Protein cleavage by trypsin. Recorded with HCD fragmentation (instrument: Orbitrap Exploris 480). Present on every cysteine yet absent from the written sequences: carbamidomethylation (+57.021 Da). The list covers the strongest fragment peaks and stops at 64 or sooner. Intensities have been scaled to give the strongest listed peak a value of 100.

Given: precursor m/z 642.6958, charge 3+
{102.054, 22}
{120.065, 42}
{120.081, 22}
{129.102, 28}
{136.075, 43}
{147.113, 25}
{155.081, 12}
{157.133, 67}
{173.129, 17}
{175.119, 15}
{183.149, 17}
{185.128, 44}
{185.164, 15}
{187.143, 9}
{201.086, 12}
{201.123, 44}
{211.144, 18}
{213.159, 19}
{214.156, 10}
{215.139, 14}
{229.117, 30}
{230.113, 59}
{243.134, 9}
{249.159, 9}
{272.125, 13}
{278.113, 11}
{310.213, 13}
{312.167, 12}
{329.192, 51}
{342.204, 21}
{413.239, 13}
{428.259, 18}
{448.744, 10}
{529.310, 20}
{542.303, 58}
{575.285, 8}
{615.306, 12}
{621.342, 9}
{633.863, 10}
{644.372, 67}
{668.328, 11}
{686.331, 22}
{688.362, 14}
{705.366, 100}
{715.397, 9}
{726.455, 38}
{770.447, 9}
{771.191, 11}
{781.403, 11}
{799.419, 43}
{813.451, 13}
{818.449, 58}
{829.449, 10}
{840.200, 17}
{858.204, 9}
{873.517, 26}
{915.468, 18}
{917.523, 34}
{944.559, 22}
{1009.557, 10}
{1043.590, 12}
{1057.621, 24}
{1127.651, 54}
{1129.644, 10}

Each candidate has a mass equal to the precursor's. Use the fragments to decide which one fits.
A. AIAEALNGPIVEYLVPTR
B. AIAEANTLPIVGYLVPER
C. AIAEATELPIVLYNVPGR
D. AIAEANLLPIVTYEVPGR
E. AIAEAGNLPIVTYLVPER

AIAEATELPIVLYNVPGR, labeled C.

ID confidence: almost certain, 99%
Assigned peaks:
  102.054 E immonium
  136.075 Y immonium
  155.081 int. PG
  157.133 a2
  175.119 y1
  183.149 int. LP-CO
  185.128 b2
  185.164 int. IV-CO
  201.086 int. AE
  211.144 int. LP
  213.159 int. IV
  215.139 int. EL-CO
  243.134 int. EL
  272.125 int. AEA
  278.113 int. YN
  310.213 int. PIV
  312.167 y3-NH3
  329.192 y3
  428.259 y4
  542.303 y5
  668.328 b7-H2O
  686.331 b7
  705.366 y6
  781.403 b8-H2O
  799.419 b8
  818.449 y7
  917.523 y8
  1009.557 b10
  1127.651 y10